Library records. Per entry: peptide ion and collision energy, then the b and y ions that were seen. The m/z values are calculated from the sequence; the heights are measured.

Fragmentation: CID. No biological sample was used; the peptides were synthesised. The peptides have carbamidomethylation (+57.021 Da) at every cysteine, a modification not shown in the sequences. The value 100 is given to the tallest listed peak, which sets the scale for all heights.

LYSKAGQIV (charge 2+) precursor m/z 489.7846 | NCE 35
702.414; 100% = y7
277.155; 28% = b2
431.245; 20% = b8++
748.399; 12% = b7
861.483; 8% = b8
615.382; 4% = y6
865.478; 4% = y8
364.187; 4% = b3
231.170; 3% = y2
416.250; 3% = y4
433.243; 2% = y8++
374.703; 1% = b7++
359.229; 1% = y3
620.340; 1% = b6
563.319; 1% = b5
351.711; 1% = y7++
282.163; 1% = b5++
308.195; 1% = y6++
492.282; 1% = b4

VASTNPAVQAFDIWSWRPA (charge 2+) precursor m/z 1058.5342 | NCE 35
965.484; 100% = b17++
802.399; 67% = y6
1030.510; 60% = y8
616.320; 58% = y5
1376.675; 42% = y11
1500.748; 35% = b14
1643.833; 33% = y14
1177.579; 28% = y9
1248.616; 28% = y10
1201.585; 26% = b12
1314.669; 25% = b13
915.484; 23% = y7
939.489; 21% = b10
1773.859; 16% = b16
868.452; 15% = b9
740.394; 13% = b8
343.209; 12% = y3
1475.743; 11% = y12
1009.000; 9% = y18++
1086.558; 9% = b11
822.420; 7% = y14++
1757.876; 7% = y15
529.288; 7% = y4
879.442; 6% = y15++
570.288; 6% = b6
473.235; 6% = b5
1587.780; 6% = b15
1929.961; 5% = b17
641.325; 4% = b7
688.841; 3% = y11++
773.894; 3% = y13++
589.293; 2% = y9++
1858.923; 1% = y16

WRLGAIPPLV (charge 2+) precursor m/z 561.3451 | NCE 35
425.276; 100% = y4
697.414; 92% = b6
502.806; 42% = b9++
538.360; 14% = y5
446.264; 8% = b8++
343.188; 6% = b2
779.503; 6% = y8
397.737; 4% = b7++
584.330; 3% = b5
794.467; 3% = b7
328.223; 3% = y3
456.272; 2% = b3
513.293; 2% = b4
1004.604; 1% = b9
609.397; 1% = y6
666.419; 1% = y7
935.604; 1% = y9
231.170; 1% = y2
891.520; 1% = b8
468.305; 1% = y9++
349.211; 1% = b6++

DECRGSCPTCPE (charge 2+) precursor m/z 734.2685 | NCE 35
1223.424; 100% = b10
1223.460; 100% = y10
603.244; 71% = y5
865.293; 64% = b7
245.077; 33% = b2
245.113; 33% = y2
612.216; 25% = b10++
612.234; 25% = y10++
1063.393; 23% = b9
1063.430; 23% = y9
405.107; 13% = b3
405.144; 13% = y3
763.275; 12% = y6
705.262; 12% = b6
660.742; 6% = b11++
561.209; 4% = b4
907.328; 4% = y8
676.755; 3% = y11++
618.230; 1% = b5
962.345; 1% = b8
850.307; 1% = y7
532.200; 1% = b9++
532.218; 1% = y9++
506.192; 1% = y4
481.676; 1% = b8++
353.135; 1% = b6++
433.150; 1% = b7++
1352.503; 1% = y11

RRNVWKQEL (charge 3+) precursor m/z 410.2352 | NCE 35
484.780; 100% = b7++
549.302; 59% = b8++
420.751; 47% = b6++
389.203; 40% = y3
356.704; 17% = b5++
132.102; 10% = y1
352.192; 9% = y5++
401.727; 8% = y6++
526.321; 7% = b4
214.130; 6% = b3++
517.298; 3% = y4
263.664; 3% = b4++
157.108; 3% = b2++
313.210; 3% = b2
703.377; 2% = y5
712.400; 2% = b5
261.145; 1% = y2
259.153; 1% = y4++
536.799; 1% = y8++
802.446; 1% = y6
458.748; 1% = y7++
427.252; 1% = b3
916.489; 1% = y7
840.495; 1% = b6

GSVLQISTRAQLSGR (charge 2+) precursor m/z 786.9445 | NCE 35
631.352; 100% = y6
1398.770; 61% = b14
942.537; 60% = b9
1141.632; 49% = b11
1254.716; 40% = b12
432.257; 31% = y4
665.383; 27% = y12++
357.213; 26% = b4
1013.574; 25% = b10
560.315; 23% = y5
319.172; 23% = y3
758.434; 22% = y14++
975.533; 19% = y9
714.918; 19% = y13++
608.841; 18% = y11++
544.812; 16% = y10++
485.272; 16% = b5
598.356; 15% = b6
1341.749; 14% = b13
244.129; 14% = b3
1088.617; 12% = y10
444.754; 11% = y8++
888.501; 10% = y8
488.270; 10% = y9++
685.388; 10% = b7
671.378; 8% = b13++
471.772; 7% = b9++
571.320; 7% = b11++
1216.676; 6% = y11
699.889; 6% = b14++
394.230; 4% = y7++
507.291; 3% = b10++
232.140; 3% = y2
627.862; 2% = b12++
1329.760; 2% = y12
787.453; 1% = y7

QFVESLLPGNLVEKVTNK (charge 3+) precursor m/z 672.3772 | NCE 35
599.843; 100% = y11++
656.385; 100% = y12++
756.443; 99% = y14++
820.965; 83% = y15++
591.277; 22% = b5
817.445; 15% = b7
817.478; 15% = y7
718.409; 10% = y6
1198.647; 7% = b11
1198.679; 7% = y11
375.203; 6% = b3
589.367; 6% = y5
461.272; 6% = y4
944.033; 5% = y17++
551.317; 5% = y10++
276.134; 4% = b2
409.243; 4% = y7++
231.140; 4% = y4++
522.806; 3% = y9++
704.361; 3% = b6
362.203; 3% = y3
930.562; 3% = y8
935.009; 3% = b17++
877.988; 3% = b16++
914.498; 3% = b8
295.187; 3% = y5++
504.245; 2% = b4
777.930; 2% = b14++
1101.626; 2% = y10
465.785; 2% = y8++
261.156; 2% = y2
1044.605; 1% = y9
971.520; 1% = b9
827.464; 1% = b15++
1085.563; 1% = b10
1311.763; 1% = y12
1426.758; 1% = b13

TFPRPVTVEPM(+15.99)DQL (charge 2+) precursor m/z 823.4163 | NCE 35
699.358; 100% = y12++
1027.557; 99% = b9
619.276; 73% = y5
757.869; 36% = b13++
898.515; 33% = b8
748.318; 20% = y6
698.398; 17% = b6
1144.555; 10% = y10
948.434; 8% = y8
502.277; 7% = b4
1386.672; 6% = b12
1397.709; 6% = y12
599.330; 6% = b5
799.446; 5% = b7
1271.645; 4% = b11
693.840; 2% = b12++
772.893; 2% = y13++
847.387; 2% = y7
375.187; 1% = y3
260.160; 1% = y2
522.223; 1% = y4
636.326; 1% = b11++
1300.657; 1% = y11
249.123; 1% = b2
1124.610; 1% = b10
562.809; 1% = b10++
346.176; 1% = b3
449.761; 1% = b8++
1047.503; 1% = y9
1514.731; 1% = b13
514.282; 1% = b9++
1544.778; 1% = y13

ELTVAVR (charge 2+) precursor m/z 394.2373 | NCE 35
345.224; 100% = y3
175.119; 30% = y1
274.187; 26% = y2
545.341; 17% = y5
273.174; 17% = y5++
444.293; 15% = y4
243.134; 6% = b2
344.182; 2% = b3
613.356; 1% = b6
443.250; 1% = b4
514.287; 1% = b5
329.716; 1% = y6++
222.650; 1% = y4++
658.425; 1% = y6

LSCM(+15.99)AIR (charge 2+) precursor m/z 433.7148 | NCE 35
333.657; 100% = y5++
666.306; 72% = y5
377.173; 52% = y6++
753.338; 42% = y6
201.123; 32% = b2
175.119; 30% = y1
506.276; 21% = y4
359.240; 20% = y3
692.311; 19% = b6
288.203; 13% = y2
361.154; 10% = b3
508.189; 8% = b4
579.227; 7% = b5

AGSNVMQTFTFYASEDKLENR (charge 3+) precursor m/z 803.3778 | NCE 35
990.462; 100% = y16++
990.485; 100% = y8
924.942; 29% = y15++
860.912; 19% = y14++
1039.996; 16% = y17++
429.209; 7% = b5
1097.018; 5% = y18++
736.854; 4% = y12++
774.410; 3% = y6
560.250; 3% = b6
688.308; 2% = b7
686.331; 2% = y11++
612.796; 2% = y10++
789.356; 2% = b8
810.389; 1% = y13++
1140.534; 1% = y19++
330.141; 1% = b4
330.195; 1% = y5++
531.265; 1% = y9++
531.289; 1% = y4
1061.522; 1% = y9
289.162; 1% = y2
995.964; 1% = b18++
495.746; 1% = y8++
659.383; 1% = y5
1060.486; 1% = b19++
1224.585; 1% = y10
903.453; 1% = y7
418.204; 1% = y3
266.148; 1% = y4++
936.424; 1% = b9
1037.472; 1% = b10
387.709; 1% = y6++
1347.604; 1% = b12
452.230; 1% = y7++
939.422; 1% = b17++
1117.507; 1% = b20++
1184.541; 1% = b11
1472.702; 1% = y12
1371.654; 1% = y11
1749.742; 1% = b16
1505.673; 1% = b14
1418.641; 1% = b13
1877.837; 1% = b17

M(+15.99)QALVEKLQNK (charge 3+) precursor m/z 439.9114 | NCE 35
486.298; 100% = y8++
521.816; 95% = y9++
347.138; 90% = b3
429.756; 47% = y7++
380.222; 30% = y6++
585.846; 27% = y10++
586.311; 27% = b10++
276.101; 15% = b2
502.298; 13% = y4
315.700; 7% = y5++
559.291; 6% = b5
408.718; 6% = b7++
389.214; 5% = y3
630.393; 5% = y5
529.289; 4% = b9++
261.156; 4% = y2
147.113; 4% = y1
460.222; 4% = b4
688.333; 3% = b6
759.436; 3% = y6
251.653; 3% = y4++
195.111; 3% = y3++
465.260; 1% = b8++
929.512; 1% = b8
858.504; 1% = y7
816.428; 1% = b7
131.081; 1% = y2++